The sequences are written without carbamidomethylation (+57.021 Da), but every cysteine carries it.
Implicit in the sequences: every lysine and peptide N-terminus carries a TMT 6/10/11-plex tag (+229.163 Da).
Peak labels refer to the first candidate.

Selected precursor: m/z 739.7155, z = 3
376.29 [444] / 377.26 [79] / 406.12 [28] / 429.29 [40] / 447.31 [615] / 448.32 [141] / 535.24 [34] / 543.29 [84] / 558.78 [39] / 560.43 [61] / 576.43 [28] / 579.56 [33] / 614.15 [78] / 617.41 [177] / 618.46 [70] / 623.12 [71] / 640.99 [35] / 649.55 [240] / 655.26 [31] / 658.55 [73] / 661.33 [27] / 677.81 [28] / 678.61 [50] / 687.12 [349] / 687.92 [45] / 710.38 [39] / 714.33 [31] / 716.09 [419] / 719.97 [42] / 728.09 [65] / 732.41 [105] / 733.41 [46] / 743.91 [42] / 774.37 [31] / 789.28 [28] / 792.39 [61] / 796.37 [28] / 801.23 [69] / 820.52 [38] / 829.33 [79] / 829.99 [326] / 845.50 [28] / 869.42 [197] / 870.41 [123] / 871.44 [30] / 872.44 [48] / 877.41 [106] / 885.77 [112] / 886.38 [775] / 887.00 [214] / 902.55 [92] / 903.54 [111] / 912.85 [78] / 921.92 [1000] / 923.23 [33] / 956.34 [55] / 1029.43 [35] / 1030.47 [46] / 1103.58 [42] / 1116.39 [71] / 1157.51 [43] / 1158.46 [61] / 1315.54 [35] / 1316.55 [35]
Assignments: 376.29 (y1 +K), 447.31 (y2 +A), 560.43 (y3 +L), 617.41 (y4 +G), 732.41 (y5 +D), 845.50 (y6 +L), 902.55 (y7 +G), 655.26 (b3 +DM(ox)Y), 869.42 (b5 +TI), 1029.43 (b6 +C), 1157.51 (b7 +Q), 1315.54 (b9 +SA), 687.12 (b10²⁺ +G), 829.33 (b13²⁺ +LDG), 886.38 (b14²⁺ +L), 921.92 (b15²⁺ +A), 429.29 (y2-H2O), 543.29 (y3-NH3), 649.55 (b9-H2O²⁺), 677.81 (b10-H2O²⁺), 377.26 (y1 13C), 448.32 (y2 13C), 618.46 (y4 13C), 733.41 (y5 13C), 870.41 (b5 13C), 1316.55 (b9 13C)
Candidate: DM(ox)YTICQSAGLDGLAK
Certainty: secure
Modified residues: oxidation on M2
Formula: C89[13C]8H159N21[15N]2O31S2
Calculated mass: 2216.1223 Da
Share of listed intensity explained: 64%
Taxon: Homo sapiens
Neutral mass: 2216.125 Da

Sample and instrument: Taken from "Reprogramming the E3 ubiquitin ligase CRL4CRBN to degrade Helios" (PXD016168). Species: Homo sapiens. Sample conditions: run type: fraction series; strain: Jurkat; material: cells; health: T-cell acute lymphoblastic leukemia cell line; time: 4 hours; tmt channels: vehicle (DMSO) x3, ALV1 1 µM, ALV2 1 µM; fraction: 3. Protease used: trypsin. Acquisition: CID on Orbitrap Fusion Lumos. Low-resolution MS/MS; allow 0.5 m/z on fragment masses.